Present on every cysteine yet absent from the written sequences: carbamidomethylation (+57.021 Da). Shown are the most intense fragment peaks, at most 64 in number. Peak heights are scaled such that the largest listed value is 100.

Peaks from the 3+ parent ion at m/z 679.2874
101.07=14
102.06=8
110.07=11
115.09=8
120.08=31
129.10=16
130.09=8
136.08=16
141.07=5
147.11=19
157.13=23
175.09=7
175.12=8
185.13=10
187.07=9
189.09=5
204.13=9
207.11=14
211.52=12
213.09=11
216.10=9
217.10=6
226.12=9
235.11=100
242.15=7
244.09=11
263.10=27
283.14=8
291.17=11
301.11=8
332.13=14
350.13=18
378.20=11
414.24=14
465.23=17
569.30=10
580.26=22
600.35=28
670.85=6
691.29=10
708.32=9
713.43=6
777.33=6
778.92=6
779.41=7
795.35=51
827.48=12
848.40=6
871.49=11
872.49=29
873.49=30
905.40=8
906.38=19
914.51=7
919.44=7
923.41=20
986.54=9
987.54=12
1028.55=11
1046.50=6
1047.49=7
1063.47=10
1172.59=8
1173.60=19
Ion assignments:
y1 +K: 147.11
y2 +G: 204.13
y3 +S: 291.17
y4 +S: 378.20
y5 +S: 465.23
y6 +D: 580.26
y7 +Q: 708.32
y8 +S: 795.35
y9 +Q: 923.41
b2 +DF: 263.10
b3 +S: 350.13
y1-H2O: 129.10
y1-NH3: 130.09
y7-NH3: 691.29
y8-H2O: 777.33
y9-H2O: 905.40
y9-NH3: 906.38
y10-NH3: 1063.47
b3-H2O: 332.13
a2: 235.11
int QS: 216.10
int DQ: 244.09
Imm-Q: 101.07
Imm-E: 102.06
Imm-F: 120.08
Match: DFSFDQSER(cit)QSQDSSSGK
Match probability: 0.95
Calculated monoisotopic mass: 2034.8403 Da | Backbone bonds with an ion: 11 of 17 | Source protein: Repetin (RPTN, Q6XPR3) | Position in protein: 191-208 | Order not fixed by the main ion series: D1-F2, F4-R9

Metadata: The origin of the sample is Homo sapiens. Experimental condition: material: stimulated saliva; extract: LysC and trypsin digest; method: nano-LC C18 reversed phase, Q Exactive HF, top12 DDA HCD. Proteolysis: trypsin. These are HCD spectra.